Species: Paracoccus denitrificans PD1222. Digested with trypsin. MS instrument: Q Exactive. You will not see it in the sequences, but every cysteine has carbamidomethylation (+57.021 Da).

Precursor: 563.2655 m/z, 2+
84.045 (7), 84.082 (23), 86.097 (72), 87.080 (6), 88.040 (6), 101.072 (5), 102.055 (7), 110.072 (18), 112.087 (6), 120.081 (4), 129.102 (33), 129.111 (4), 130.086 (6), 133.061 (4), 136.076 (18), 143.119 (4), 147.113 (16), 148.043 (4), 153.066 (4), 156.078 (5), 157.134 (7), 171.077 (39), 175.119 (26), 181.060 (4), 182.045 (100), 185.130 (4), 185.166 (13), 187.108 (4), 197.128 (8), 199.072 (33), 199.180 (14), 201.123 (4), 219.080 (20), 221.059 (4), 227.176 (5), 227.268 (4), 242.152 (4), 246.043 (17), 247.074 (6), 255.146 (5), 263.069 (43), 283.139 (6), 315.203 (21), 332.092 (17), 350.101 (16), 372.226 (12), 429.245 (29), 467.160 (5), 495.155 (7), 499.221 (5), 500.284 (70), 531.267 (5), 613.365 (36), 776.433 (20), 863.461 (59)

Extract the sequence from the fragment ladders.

The neutral mass of the precursor (m/z 563.2655, 2+) is 1124.516 Da.

y ladder as read from the C-terminus, with water plus a proton (19.018) as the base:
y1 147.113: +128.095 = K
y3 315.203: +168.090 = a mass that would fit A + P
y4 372.226: +57.023 = G
y5 429.245: +57.019 = G
y6 500.284: +71.039 = A
y7 613.365: +113.081 = L/I
y8 776.433: +163.068 = Y
y9 863.461: +87.028 = S
How far from the last y ion to MH+? 262.06 = a mass that would fit D + M(+15.99), or M + M

Take a proton (1.007) as the start and read the b series from the N-terminus:
b2 263.069: +262.062 = a mass that would fit D + M(+15.99), or M + M
b3 350.101: +87.032 = S

Reading, N- to C-terminus: <262.062>SYLAGG<168.090>K (unresolved stretches are given as masses). L stands for leucine or isoleucine, which have the same mass.

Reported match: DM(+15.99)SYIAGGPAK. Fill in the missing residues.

DM(+15.99) accounts for the 262.062 gap (calc. 262.062).
PA accounts for the 168.090 gap (calc. 168.090).
Whole peptide: calculated 1124.517 Da, measured 1124.516.

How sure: 99%
Explained peaks:
84.082,Imm-K-NH3
86.097,Imm-L/I
88.040,a1+
129.102,y1-H2O+
130.086,y1-NH3+
136.076,Imm-Y
147.113,y1+
157.134,internal-IA-CO
185.130,internal-IA
199.072,b2-CH4SO+
201.123,y2-NH3+
242.152,internal-IAG
263.069,b2+
283.139,internal-AGGP
315.203,y3+
332.092,b3-H2O+
350.101,b3+
372.226,y4+
429.245,y5+
495.155,b4-H2O+
500.284,y6+
531.267,precursor-CH4SO++
613.365,y7+
776.433,y8+
863.461,y9+